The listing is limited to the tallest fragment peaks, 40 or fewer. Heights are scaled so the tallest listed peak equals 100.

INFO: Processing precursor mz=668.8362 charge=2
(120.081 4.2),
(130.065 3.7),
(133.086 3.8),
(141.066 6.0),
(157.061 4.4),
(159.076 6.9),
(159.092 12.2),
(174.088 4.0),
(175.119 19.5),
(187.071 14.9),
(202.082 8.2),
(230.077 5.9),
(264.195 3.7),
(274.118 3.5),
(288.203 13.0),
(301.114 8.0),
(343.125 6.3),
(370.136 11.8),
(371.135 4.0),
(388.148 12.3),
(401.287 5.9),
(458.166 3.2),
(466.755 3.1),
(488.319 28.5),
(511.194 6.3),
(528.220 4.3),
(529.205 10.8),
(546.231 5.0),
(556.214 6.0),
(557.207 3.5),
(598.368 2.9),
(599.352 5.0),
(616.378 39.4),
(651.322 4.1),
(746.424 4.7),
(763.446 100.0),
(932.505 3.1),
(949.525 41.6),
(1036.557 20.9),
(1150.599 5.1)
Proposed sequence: AN(+0.98)NSWFQSILR (prob. 98%)
PTMs: deamidation on N2
Theoretical neutral mass: 1335.6571 Da
Precursor mass error: +0.5 ppm
Share of listed intensity explained: 85%
Cleavages seen: 9 of 10
Precursor neutral mass: 1335.658 Da
Residues whose order the peaks leave open: A1-N2
Ion assignments:
175.119	y1
288.203	y2
401.287	y3
488.319	y4
616.378	y5
763.446	y6
949.525	y7
1036.557	y8
1150.599	y9
187.071	b2
301.114	b3
388.148	b4
598.368	y5-H2O
599.352	y5-NH3
746.424	y6-NH3
932.505	y7-NH3
466.755	y7-NH3++
370.136	b4-H2O
556.214	b5-H2O
159.076	a2
174.088	int NS-CO
202.082	int NS
230.077	int N(+0.98)N
274.118	int SW
120.081	F immonium
159.092	W immonium

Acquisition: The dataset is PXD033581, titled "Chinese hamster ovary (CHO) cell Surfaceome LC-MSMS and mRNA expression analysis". The material is from Cricetulus griseus. Experimental condition: strain: CHO cells; material: cells; extract: cell surface capture N-glycopeptides (biotin hydrazide, streptavidin, PNGaseF release). Cleaved with trypsin. Mass spectrometer: Q Exactive HF-X.